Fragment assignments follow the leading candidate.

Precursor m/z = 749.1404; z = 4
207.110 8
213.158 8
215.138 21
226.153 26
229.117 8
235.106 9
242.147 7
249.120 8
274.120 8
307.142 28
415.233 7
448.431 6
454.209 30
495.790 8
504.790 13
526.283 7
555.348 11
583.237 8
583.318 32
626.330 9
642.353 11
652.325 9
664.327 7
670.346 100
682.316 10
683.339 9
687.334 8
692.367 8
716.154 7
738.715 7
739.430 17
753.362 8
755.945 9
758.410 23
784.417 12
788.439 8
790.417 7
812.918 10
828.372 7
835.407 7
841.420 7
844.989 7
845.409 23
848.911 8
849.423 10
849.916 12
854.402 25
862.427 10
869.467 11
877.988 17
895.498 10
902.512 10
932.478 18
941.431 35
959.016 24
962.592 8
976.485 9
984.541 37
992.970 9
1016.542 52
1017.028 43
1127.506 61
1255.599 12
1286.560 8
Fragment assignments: 215.138 -> int LT, 226.153 -> int PK, 229.117 -> int VE, 242.147 -> int LQ, 274.120 -> int C[Carbamidomethyl]L, 307.142 -> y2, 454.209 -> y3, 495.790 -> b9-H2O++, 504.790 -> b9++, 583.318 -> b5, 626.330 -> b11-H2O++, 642.353 -> a6, 652.325 -> b6-H2O, 670.346 -> b6, 682.316 -> y5, 753.362 -> y6, 812.918 -> b14++, 854.402 -> y7, 862.427 -> y14++, 869.467 -> b15++, 895.498 -> b8, 941.431 -> y8, 992.970 -> y16++, 1127.506 -> y9, 1255.599 -> y10
Sequence: REPSLSPKLTC[Carbamidomethyl]LQNLKWSTAVEFC[Carbamidomethyl]K picked at isotope +1 [90%]
Elemental formula: C132H214N36O39S2
Calculated monoisotopic mass: 2991.5310 Da
Protein: Complement decay-accelerating factor (CD55, P08174)
Measured neutral mass: 2992.532 Da (M+1 peak)
Residues the ladder does not order: R1-L5, P7-K8, T10-C11, L12-N14, V21-E22, C24-K25

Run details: The specimen is from Homo sapiens. Recorded for this sample: material: urine; method: MStern blot, Q Exactive, 75 min gradient, DDA. The peptides come from proteins digested with trypsin. Fragmentation by HCD.